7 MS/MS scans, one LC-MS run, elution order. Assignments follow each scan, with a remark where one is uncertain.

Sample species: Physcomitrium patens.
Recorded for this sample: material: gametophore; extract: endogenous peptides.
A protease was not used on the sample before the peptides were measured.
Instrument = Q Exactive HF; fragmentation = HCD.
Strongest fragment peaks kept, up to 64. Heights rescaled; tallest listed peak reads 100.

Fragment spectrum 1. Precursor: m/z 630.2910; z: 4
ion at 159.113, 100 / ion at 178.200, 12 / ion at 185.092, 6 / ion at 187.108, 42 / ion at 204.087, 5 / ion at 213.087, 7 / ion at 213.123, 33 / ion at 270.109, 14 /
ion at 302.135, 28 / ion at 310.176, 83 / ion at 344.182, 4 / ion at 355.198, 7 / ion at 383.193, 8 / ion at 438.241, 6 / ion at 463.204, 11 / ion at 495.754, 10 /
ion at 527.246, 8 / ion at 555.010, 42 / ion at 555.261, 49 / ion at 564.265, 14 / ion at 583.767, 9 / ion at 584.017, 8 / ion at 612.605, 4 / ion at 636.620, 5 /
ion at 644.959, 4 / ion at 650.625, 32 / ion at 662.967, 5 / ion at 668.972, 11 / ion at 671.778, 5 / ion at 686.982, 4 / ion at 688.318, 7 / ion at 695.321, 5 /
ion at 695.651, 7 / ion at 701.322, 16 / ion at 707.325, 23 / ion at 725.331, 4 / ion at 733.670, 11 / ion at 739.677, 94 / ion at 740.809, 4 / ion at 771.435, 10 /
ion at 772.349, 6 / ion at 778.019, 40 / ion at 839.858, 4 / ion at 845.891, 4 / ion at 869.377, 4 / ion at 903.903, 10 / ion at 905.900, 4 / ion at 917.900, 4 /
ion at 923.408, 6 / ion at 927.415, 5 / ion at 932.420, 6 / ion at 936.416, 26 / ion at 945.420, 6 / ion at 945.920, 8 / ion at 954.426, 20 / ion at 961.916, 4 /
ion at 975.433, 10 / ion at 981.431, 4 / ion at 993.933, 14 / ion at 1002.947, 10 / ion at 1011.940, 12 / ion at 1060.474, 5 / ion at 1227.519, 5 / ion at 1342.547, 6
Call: SVDPGLGSDERDQGDDHAQKTPPP - 90%
Calculated monoisotopic mass: 2517.1368 Da | Mass error: -0.8 ppm | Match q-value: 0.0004
Interpreted peaks:
159.113 a2
185.092 internal DP-CO
187.108 b2
213.087 internal DP
213.123 y2
270.109 internal DPG
302.135 b3
310.176 y3
383.193 internal DPGL
438.241 y8^2+
495.754 y9^2+
527.246 internal PGLGSD
555.010 y21^4+
555.261 y21^4+ M+1
564.265 y15^3+
583.767 y22^4+
584.017 y22^4+ M+1
650.625 y18^3+
688.318 y19^3+
739.677 y21^3+
778.019 y22^3+
845.891 y15^2+
975.433 y18^2+

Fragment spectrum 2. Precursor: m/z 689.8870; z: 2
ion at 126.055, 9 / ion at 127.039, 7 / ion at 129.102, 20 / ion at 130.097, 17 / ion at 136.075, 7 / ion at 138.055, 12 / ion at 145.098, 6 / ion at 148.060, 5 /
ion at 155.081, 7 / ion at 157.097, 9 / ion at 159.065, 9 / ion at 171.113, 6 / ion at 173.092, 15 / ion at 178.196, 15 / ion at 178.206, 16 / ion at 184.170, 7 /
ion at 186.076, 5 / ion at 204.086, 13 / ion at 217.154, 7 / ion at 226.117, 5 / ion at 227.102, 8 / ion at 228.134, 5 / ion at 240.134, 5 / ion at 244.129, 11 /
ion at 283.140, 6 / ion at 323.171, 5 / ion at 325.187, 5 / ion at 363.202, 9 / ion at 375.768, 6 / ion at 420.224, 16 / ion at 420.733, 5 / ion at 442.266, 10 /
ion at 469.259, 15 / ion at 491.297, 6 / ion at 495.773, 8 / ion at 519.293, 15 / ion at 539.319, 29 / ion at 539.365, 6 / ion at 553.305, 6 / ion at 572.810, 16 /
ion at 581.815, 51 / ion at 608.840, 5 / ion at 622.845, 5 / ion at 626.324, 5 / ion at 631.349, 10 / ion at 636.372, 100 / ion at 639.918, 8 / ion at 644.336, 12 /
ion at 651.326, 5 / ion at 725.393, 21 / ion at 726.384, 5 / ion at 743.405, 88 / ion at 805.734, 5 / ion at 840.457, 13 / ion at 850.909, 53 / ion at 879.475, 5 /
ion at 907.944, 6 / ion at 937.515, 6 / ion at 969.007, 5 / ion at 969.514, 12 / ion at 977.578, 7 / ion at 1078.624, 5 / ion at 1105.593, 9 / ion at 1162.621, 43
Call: ATQTNKVPPPAGVV - 99%
Calculated monoisotopic mass: 1377.7616 Da | Mass error: -1.6 ppm | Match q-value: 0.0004
Interpreted peaks:
129.102 internal GV-CO
145.098 a2
155.081 b2-H2O
157.097 internal GV
173.092 b2
217.154 y2
226.117 internal PAG
228.134 internal AGV
283.140 b3-H2O
323.171 internal PPAG
325.187 internal PAGV
363.202 b7-H2O^2+
420.224 internal PPPAG
420.733 b8^2+
442.266 y5
469.259 b9^2+
519.293 internal PPPAGV
539.319 y6
553.305 b11^2+
572.810 b12-H2O^2+
581.815 b12^2+
626.324 b6-H2O
631.349 b13^2+
636.372 y7
644.336 b6
725.393 b7-H2O
726.384 b7-NH3
743.405 b7
840.457 b8
937.515 b9
977.578 y10
1078.624 y11
1105.593 b11
1162.621 b12

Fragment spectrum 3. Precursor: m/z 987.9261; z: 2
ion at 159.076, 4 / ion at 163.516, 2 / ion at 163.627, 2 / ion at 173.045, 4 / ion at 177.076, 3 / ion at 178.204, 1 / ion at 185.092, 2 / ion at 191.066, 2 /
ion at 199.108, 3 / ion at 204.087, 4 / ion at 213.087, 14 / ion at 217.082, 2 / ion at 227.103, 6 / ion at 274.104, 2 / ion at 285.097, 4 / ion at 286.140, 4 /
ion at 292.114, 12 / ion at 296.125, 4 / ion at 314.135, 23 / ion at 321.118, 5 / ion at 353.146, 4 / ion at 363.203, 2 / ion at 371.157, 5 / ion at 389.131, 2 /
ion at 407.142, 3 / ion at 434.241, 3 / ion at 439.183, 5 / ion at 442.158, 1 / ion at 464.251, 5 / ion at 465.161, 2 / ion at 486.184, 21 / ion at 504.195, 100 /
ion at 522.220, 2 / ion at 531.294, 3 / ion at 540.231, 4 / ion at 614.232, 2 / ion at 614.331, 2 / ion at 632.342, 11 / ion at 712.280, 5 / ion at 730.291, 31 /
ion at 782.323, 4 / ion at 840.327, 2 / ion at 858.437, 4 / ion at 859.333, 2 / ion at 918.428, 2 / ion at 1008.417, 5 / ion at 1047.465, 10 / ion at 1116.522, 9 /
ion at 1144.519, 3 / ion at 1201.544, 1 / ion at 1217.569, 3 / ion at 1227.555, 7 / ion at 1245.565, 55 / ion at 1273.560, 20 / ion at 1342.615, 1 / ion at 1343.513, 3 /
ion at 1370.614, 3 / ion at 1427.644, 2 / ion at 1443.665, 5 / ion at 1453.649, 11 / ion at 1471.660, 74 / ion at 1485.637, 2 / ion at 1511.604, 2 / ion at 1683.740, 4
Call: TPPPAPAPEEEEPEPDTGD - 99%
Calculated monoisotopic mass: 1973.8378 Da | Mass error: -0.1 ppm | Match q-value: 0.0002
Interpreted peaks:
159.076 internal TG
185.092 internal PD-CO
191.066 y2
199.108 b2
213.087 internal PD
217.082 internal DT
227.103 internal PE
274.104 y3-H2O
292.114 y3
296.125 internal PDT-H2O
314.135 internal PDT
363.203 internal PPPA
371.157 internal PDTG
389.131 y4-H2O
407.142 y4
434.241 internal PPAPA
439.183 internal PEPD
464.251 b5
486.184 y5-H2O
504.195 y5
531.294 internal PPPAPA
540.231 internal PEPDT
614.232 internal PEEEE
614.331 b7-H2O
632.342 b7
712.280 y7-H2O
730.291 y7
858.437 b9
859.333 y8
1116.522 b11
1217.569 a12
1227.555 b12-H2O
1245.565 b12
1342.615 b13
1343.513 y12
1443.665 a14
1453.649 b14-H2O
1471.660 b14
1511.604 y14
1683.740 b16

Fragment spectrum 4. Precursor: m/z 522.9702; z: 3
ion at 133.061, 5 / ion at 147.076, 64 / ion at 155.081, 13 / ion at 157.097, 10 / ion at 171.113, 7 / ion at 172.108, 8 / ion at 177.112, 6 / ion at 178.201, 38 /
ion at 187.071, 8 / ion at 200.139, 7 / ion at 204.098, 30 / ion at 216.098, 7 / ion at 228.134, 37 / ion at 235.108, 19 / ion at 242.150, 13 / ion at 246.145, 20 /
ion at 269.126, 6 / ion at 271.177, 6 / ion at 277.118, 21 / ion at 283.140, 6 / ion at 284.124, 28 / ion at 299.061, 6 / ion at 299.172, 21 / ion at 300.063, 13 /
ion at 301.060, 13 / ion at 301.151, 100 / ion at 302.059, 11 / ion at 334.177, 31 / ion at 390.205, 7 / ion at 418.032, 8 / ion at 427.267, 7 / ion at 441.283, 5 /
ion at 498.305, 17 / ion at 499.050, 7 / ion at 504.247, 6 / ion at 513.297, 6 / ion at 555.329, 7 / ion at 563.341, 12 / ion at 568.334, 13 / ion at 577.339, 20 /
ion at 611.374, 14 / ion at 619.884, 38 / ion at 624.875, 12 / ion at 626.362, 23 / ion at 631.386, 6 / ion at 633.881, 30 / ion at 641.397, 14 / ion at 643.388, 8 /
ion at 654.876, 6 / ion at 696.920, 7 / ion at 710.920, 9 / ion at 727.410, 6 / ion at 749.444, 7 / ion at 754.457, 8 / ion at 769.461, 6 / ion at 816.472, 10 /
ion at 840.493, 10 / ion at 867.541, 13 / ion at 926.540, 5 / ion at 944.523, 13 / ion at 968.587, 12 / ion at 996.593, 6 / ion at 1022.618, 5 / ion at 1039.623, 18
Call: GAVAKAGAKIQSALPGQ - 99%
Calculated monoisotopic mass: 1565.8889 Da | Mass error: -0.1 ppm | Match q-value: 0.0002
Interpreted peaks:
147.076 y1
155.081 internal PG
171.113 internal AV
187.071 y2-NH3
200.139 a3
204.098 y2
216.098 internal QS
228.134 b3
242.150 internal IQ
271.177 a4
283.140 y3-H2O
284.124 y3-NH3
299.172 b4
301.151 y3
427.267 b5
441.283 internal AKIQ
498.305 b6
555.329 b7
568.334 b13-H2O^2+
577.339 b13^2+
624.875 b14-H2O^2+
626.362 b8
633.881 b14^2+
710.920 b16^2+
754.457 b9
867.541 b10

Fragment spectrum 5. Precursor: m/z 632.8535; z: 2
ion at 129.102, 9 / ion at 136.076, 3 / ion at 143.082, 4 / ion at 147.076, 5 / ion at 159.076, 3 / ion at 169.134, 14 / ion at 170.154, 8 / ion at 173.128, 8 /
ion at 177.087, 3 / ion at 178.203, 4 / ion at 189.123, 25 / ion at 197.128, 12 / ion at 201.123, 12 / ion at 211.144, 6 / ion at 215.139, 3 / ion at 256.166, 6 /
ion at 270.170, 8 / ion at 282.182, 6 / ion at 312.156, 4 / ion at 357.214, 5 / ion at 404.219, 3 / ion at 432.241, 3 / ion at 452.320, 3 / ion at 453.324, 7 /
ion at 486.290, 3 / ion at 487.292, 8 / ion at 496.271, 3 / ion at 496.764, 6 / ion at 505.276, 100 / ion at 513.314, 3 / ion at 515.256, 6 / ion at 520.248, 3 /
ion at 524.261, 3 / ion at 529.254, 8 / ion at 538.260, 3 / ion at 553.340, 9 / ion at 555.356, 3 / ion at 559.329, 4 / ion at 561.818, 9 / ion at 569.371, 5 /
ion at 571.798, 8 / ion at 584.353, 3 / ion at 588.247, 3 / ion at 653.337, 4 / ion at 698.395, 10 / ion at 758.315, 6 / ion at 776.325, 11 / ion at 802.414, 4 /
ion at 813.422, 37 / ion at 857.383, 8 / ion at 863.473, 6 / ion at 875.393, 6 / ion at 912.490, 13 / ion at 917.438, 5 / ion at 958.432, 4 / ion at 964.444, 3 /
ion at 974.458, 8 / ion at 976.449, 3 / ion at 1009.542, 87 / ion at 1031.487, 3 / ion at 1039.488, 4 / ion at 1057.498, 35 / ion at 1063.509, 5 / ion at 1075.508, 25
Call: AAIPVDNARPLQ - 99%
Calculated monoisotopic mass: 1263.6935 Da | Mass error: -0.9 ppm | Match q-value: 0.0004
Interpreted peaks:
143.082 b2
147.076 y1
169.134 internal PV-CO
197.128 internal PV
211.144 internal IP
256.166 b3
282.182 internal AIP
312.156 internal PVD
357.214 y3
496.271 y9-H2O^2+
496.764 y9-NH3^2+
505.276 y9^2+
513.314 y4
561.818 y10^2+
584.353 y5
653.337 internal PVDNAR
698.395 y6
813.422 y7
912.490 y8
1009.542 y9
Apparently also in the isolation window: VTVKMGADDGTLG, 2+, precursor 632.32. Ions: y2 189.123, b2 201.123, b5 559.329, b8 802.414, b9 917.438, y10 964.444, b10 974.458, y11 1063.509, b11 1075.508

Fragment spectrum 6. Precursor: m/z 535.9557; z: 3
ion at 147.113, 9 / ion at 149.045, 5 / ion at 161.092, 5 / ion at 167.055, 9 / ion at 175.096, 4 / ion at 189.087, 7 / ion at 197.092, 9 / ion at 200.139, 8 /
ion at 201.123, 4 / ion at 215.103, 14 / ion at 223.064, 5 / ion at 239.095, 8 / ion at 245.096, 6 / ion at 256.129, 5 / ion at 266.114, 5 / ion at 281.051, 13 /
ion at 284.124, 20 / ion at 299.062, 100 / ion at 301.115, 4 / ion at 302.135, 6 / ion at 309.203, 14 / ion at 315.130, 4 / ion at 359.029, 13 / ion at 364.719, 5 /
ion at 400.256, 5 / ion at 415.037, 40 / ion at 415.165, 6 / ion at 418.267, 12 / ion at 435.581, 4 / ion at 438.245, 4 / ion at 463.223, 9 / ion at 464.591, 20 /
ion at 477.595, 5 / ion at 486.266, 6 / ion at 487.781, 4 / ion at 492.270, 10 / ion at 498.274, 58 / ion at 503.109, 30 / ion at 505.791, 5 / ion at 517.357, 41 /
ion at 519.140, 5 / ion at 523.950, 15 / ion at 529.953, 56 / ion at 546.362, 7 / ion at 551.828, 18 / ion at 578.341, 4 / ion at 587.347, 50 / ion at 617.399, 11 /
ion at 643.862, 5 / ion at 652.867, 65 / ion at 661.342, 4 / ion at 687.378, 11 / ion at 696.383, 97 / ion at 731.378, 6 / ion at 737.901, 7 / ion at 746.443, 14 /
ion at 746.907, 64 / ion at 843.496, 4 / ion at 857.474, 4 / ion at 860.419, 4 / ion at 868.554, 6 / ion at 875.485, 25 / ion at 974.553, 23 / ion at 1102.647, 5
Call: [+42.0106]-ATSMAKVEEAKTGLK - 99%
Calculated monoisotopic mass: 1604.8444 Da | Mass error: +0.6 ppm | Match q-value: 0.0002
Interpreted peaks:
147.113 y1
161.092 internal TS-CO
189.087 internal TS
197.092 b2-H2O
200.139 internal AK
201.123 y4-NH3^2+
215.103 b2
284.124 b3-H2O
302.135 b3
309.203 y6^2+
364.719 y7-H2O^2+
400.256 y4-H2O
415.165 b4-H2O
418.267 y4
435.581 y12^3+
438.245 y8^2+
464.591 y13^3+
487.781 y9^2+
498.274 y14^3+
529.953 parent-H2O^3+
546.362 y5
551.828 y10^2+
578.341 y11-H2O^2+
587.347 y11^2+
617.399 y6
643.862 y12-H2O^2+
652.867 y12^2+
687.378 y13-H2O^2+
696.383 y13^2+
731.378 b7
737.901 y14-H2O^2+
746.443 y7
746.907 y14^2+
857.474 y8-H2O
860.419 b8
875.485 y8
974.553 y9
1102.647 y10

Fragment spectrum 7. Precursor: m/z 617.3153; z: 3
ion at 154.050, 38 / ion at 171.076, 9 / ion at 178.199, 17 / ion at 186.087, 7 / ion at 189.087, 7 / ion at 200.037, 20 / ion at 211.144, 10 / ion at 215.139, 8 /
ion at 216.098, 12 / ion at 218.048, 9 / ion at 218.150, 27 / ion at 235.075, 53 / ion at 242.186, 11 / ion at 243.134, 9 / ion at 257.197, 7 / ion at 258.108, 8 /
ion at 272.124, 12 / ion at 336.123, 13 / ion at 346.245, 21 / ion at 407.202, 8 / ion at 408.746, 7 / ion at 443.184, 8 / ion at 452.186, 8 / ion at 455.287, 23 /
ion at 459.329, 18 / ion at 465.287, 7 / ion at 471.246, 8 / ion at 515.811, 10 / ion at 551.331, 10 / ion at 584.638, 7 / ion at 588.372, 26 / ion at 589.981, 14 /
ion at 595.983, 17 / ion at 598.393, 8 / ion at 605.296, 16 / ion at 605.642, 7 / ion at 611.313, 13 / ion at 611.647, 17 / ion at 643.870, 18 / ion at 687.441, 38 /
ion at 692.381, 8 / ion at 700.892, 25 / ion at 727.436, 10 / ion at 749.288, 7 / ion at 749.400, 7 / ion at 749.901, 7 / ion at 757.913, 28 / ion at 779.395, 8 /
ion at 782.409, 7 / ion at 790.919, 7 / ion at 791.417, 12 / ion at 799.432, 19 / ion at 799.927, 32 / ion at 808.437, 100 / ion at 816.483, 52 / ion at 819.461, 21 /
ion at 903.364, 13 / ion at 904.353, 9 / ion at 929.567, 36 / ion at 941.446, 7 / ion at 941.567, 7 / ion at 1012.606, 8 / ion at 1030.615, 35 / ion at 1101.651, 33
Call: SM[+15.9949]TNNGQATIEVELKKA - 50% / SM[+15.9949]TNNGQATLEVELKKA - 50%
Interpreted peaks (first sequence):
171.076 b2-CH4SO
186.087 internal GQ
215.139 internal TI
216.098 internal TN
218.150 y2
235.075 b2
242.186 internal LK
243.134 internal IE
257.197 internal KK
272.124 b3-CH4SO
336.123 b3
346.245 y3
408.746 y7^2+
459.329 y4
465.287 y8^2+
471.246 internal IEVE
515.811 y9^2+
551.331 y10^2+
588.372 y5
595.983 parent-CH4SO^3+
611.313 parent-H2O^3+
611.647 parent-NH3^3+
643.870 y12^2+
687.441 y6
692.381 y13-NH3^2+
700.892 y13^2+
749.288 b7
749.400 y14-NH3^2+
749.901 y14-NH3^2+ M+1
757.913 y14^2+
799.432 y15-H2O^2+
799.927 y15-NH3^2+
808.437 y15^2+
816.483 y7
903.364 b9-H2O
904.353 b9-NH3
929.567 y8
1012.606 y9-H2O
1030.615 y9
1101.651 y10